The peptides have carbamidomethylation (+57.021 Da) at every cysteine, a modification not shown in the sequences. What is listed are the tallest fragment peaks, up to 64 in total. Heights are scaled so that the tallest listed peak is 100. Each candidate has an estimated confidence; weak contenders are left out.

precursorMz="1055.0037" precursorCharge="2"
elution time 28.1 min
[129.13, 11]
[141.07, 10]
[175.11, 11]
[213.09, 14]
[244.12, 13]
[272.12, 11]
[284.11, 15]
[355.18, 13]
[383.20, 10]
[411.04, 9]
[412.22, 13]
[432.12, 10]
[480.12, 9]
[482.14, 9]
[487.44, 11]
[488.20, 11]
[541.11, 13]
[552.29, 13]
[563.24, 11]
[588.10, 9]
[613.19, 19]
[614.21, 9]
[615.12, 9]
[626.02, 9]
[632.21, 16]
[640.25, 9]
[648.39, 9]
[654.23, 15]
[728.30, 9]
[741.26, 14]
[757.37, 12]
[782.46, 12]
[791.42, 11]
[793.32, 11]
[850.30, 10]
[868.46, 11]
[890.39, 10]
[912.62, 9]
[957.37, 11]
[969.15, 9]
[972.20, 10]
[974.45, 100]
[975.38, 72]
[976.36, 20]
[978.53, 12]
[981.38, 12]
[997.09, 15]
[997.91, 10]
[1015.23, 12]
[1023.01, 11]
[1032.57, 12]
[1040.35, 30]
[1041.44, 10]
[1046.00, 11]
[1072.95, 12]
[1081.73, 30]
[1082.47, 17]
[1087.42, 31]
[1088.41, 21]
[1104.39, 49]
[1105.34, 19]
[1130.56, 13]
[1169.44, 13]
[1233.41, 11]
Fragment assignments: 175.11 [y1], 272.12 [y2], 432.12 [y3], 1104.39 [y9], 1233.41 [y10], 563.24 [b5], 1087.42 [y9-NH3], 632.21 [y5 or b6-H2O], 1046.00 [precursor-H2O(2+)], 1088.41 [y9-NH3 M+1], 1105.34 [y9 M+1]
What it could be:
#1 TFANESLLEPM[Oxidation]EVLSCPR | strong
Mods: oxidation on M11
Chemical formula: C90H145N23O31S2
Calculated monoisotopic mass: 2107.9918 Da
Error: +0.5 ppm
Matched intensity: 20%
Backbone bonds with an ion: 6 of 17
Protein: Integrator complex subunit 2 (IntS2, Q9VX31)
Protein positions: 804-821
Species: Drosophila melanogaster
Residues whose order the peaks leave open: T1-E5, S6-L8, P10-S15

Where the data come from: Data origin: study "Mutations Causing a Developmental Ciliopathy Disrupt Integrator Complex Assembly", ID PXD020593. The study covers Drosophila melanogaster and Homo sapiens. Conditions of this sample: strain: S2. Digestion of the proteins employed trypsin. The measurements were made on Orbitrap Fusion. Expect fragment mass errors of up to 0.5 m/z.